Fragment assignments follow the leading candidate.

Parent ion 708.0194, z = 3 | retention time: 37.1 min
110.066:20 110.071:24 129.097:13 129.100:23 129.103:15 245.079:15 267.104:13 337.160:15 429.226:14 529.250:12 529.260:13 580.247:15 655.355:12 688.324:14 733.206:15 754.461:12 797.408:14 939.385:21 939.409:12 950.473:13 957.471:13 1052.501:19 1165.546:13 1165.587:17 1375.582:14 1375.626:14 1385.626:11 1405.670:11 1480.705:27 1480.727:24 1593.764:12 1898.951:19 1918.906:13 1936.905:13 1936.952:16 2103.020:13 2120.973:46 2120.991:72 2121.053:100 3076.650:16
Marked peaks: 110.071: imm(H), 337.160: int. HAQ, 529.260: b5, 688.324: y6, 797.408: y13^2, 939.409: y8, 950.473: b16^2, 957.471: b8, 1052.501: y9, 1165.587: y10, 1480.705: y12, 1593.764: y13, 1918.906: y16-18, 1936.905: y16
Peptide call: GKEDVIWELLNHAQEHFG
Assignment confidence: very likely
Formula: C96H140N26O29
Theoretical neutral mass: 2121.0280 Da
Error: +4.0 ppm
Backbone bonds with an ion: 8 of 17
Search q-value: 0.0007
Source protein: Serotransferrin (TF, Q29443)
Organism: Bos taurus
Observed mass: 2121.036 Da
Order not shown by the fragments: G1-K2, E3-V5, W7-E8, N11-H12, A13-H16, F17-G18

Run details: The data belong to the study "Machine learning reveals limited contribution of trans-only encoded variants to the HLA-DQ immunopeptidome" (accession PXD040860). Sample species: Homo sapiens. Experimental condition: run type: fraction series; strain: IHW09013; material: HLA-homozygous B lymphoblastoid cells; medium: RPMI with 15% fetal bovine serum and sodium pyruvate; extract: HLA-DQ-bound peptides (SPVL3 antibody affinity eluate); fraction: RP-HPLC fraction 26. The analysis was done without digesting the sample with a protease. Acquisition instrument: TripleTOF 5600.